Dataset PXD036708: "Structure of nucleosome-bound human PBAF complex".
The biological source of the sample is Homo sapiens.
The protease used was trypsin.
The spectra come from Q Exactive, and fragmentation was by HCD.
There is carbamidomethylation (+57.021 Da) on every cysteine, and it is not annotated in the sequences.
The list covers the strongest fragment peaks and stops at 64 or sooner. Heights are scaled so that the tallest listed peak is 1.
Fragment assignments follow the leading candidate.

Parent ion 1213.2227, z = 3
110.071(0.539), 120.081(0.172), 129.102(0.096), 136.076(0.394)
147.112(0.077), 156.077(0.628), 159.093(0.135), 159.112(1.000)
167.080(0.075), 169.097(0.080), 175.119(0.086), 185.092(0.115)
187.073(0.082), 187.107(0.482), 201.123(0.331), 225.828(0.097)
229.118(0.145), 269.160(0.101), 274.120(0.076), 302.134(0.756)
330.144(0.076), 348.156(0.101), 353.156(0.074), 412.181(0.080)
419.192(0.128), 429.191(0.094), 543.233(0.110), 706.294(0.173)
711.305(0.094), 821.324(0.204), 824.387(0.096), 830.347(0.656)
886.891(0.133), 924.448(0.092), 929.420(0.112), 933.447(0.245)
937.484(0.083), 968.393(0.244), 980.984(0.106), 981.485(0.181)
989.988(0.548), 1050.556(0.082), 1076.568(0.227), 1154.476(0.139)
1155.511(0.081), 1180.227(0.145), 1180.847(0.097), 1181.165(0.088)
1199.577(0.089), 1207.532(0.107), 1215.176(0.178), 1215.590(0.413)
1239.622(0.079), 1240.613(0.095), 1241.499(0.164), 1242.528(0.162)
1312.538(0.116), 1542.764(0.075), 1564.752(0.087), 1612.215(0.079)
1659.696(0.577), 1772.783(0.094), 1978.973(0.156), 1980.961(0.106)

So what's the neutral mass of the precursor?
Computed: 3636.646 Da. Method: (m/z − 1.00728) × 3.

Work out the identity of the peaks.
mz,ion
156.077,y1
269.160,y2
429.191,y3
543.233,y4
706.294,y5
821.324,y6
968.393,y7
1154.476,y8
1241.499,y9
1312.538,y10
1659.696,y13
1772.783,y14
886.891,y14++
1612.215,y27++
187.107,b2
302.134,b3
830.347,b8
929.420,b9
933.447,b17++
1978.973,b18
989.988,b18++
169.097,b2-H2O
924.448,b17-H2O++
980.984,b18-H2O++
159.112,a2
167.080,PS-H2O internal
185.092,PS internal
187.073,GE internal
201.123,VT internal
229.118,DL internal
274.120,SW internal
330.144,PSY-H2O internal
348.156,PSY internal
353.156,TNH internal
419.192,PSYA internal
110.071,immonium H
120.081,immonium F
136.076,immonium Y
159.093,immonium W
981.485,b18-H2O++ isotope

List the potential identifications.
* SVDLGEDNVTEQTNHIIIPSYASWFDYNCIH - high, 99%

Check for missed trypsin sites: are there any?
None were missed.

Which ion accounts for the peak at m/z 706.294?
For m/z 706.294, the assignment is y5: the last 5 residues (YNCIH), charge 1+.

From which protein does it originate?
SWI/SNF complex subunit SMARCC1 (SMARCC1, Q92922), residues 434 to 464.